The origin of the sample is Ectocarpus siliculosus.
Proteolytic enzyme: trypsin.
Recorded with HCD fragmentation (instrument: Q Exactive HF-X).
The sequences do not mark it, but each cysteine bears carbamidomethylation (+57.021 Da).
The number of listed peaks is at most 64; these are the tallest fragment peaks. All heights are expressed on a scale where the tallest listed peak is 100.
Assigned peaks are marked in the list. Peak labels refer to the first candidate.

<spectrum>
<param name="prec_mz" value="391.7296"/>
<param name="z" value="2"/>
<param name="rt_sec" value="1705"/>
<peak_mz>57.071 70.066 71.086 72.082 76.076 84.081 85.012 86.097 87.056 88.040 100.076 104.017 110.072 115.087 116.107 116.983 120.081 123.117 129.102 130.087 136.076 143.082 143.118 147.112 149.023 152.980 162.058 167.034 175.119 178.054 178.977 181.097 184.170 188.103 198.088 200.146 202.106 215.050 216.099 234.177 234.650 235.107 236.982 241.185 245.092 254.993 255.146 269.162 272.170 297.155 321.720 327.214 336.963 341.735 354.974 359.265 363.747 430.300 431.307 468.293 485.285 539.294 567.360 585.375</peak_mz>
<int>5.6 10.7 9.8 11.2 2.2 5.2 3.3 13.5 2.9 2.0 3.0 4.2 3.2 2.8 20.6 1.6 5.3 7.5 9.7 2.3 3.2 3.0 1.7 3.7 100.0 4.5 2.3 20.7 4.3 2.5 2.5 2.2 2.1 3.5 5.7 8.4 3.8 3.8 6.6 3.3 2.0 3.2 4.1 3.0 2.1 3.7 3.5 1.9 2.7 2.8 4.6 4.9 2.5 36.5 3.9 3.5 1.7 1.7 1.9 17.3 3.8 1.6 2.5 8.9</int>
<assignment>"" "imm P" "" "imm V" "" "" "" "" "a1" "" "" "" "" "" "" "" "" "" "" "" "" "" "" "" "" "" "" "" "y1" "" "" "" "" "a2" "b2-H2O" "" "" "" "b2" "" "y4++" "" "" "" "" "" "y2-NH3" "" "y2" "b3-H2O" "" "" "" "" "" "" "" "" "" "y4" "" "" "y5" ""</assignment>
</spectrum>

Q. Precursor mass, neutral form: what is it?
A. Using (m/z − 1.00728) × 2, the mass is 781.445 Da.

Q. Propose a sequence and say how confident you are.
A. NTVPVPR
Probability: 90%

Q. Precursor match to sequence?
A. Against the calculated m/z of 391.7296, the error is 0.0 ppm.

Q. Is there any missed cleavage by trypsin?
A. Missed sites: 0.

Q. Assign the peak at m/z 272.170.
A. At m/z 272.170 the ion is y2, which denotes the last 2 residues (PR), charge 1+.

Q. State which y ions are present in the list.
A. y1, y2, y4 and y5.